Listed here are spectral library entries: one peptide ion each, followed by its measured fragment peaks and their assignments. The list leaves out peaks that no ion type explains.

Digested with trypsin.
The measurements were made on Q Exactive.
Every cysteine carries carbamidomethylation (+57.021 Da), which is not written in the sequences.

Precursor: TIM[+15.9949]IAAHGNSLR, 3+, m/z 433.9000
175.118 10 y1
187.143 100 a2
197.127 2 b2-18
215.138 2 b2
233.130 17 internal-IM[+15.9949]-28
261.125 8 internal-IM[+15.9949]
288.202 2 y2
332.162 8 internal-M[+15.9949]IA
342.181 18 y6(2+)
413.217 13 y8(2+)
469.759 6 y9(2+)
511.278 17 y10-64(2+)
543.276 25 y10(2+)
546.296 29 b5
683.354 23 y6
754.393 11 b7
825.427 28 y8
Confidence: almost certain